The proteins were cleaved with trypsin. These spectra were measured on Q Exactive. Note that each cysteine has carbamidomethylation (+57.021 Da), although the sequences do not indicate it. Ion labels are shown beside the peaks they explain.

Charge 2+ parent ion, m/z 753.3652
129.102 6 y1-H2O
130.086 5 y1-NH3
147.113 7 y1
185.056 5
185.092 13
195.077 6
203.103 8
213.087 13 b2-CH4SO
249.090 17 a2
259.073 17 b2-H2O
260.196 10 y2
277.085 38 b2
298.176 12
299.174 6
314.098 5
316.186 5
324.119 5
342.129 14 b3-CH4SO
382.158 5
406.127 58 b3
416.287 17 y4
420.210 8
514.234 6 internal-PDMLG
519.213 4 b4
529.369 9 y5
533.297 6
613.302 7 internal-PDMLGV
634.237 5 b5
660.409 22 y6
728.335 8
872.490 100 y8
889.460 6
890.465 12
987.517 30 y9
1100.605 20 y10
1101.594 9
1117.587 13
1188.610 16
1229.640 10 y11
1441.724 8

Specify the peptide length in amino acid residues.
13 residues.

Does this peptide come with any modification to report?
Yes, this peptide has oxidation on M1.

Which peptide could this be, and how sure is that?
M[+15.9949]EELDPDMLGVLK
Chance of being right: 99%
Could also be: none close

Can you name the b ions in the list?
b2, b3, b4 and b5.

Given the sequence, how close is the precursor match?
+0.4 ppm, based on a calculated m/z of 753.3649.

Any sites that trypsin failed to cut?
None present.

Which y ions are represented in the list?
y1, y2, y4, y5, y6, y8, y9, y10 and y11.